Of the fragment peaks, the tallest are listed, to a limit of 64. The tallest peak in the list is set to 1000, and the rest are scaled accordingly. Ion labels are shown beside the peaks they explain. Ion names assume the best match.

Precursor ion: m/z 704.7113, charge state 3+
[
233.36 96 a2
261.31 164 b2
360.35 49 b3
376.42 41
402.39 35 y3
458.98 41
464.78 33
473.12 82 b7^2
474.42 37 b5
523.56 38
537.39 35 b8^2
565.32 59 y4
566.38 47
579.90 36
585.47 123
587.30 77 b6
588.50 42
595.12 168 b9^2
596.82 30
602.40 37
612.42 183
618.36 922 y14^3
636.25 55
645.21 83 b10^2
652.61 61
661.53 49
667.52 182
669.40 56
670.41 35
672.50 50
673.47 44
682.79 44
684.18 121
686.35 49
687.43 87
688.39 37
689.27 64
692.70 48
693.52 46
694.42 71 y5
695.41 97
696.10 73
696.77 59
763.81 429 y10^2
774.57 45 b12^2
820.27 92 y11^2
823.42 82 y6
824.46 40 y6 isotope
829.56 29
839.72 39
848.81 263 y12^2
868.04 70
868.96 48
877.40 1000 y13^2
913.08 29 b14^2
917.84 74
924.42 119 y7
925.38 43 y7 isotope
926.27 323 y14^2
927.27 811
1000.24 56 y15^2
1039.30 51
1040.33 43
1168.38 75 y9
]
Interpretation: IFVGGIK[TMT6plex]EDTEEYNLR, secure
Modifications: a TMT 6/10/11-plex tag on K7
Formula: C92[13C]4H151N22[15N]O30
Monoisotopic mass: 2111.1102 Da
Cleavages seen: 14 of 15
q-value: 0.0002
Observed mass: 2111.112 Da

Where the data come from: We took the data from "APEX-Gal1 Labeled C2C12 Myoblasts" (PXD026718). Species: Mus musculus. The sample: strain: C2C12; material: myoblast cells; treatment: APEX-galectin-1 proximity labeling; extract: streptavidin enrichment of biotinylated proteins. enzyme=trypsin. Data were collected with CID fragmentation on Orbitrap Fusion. Fragment tolerance: 0.5 m/z.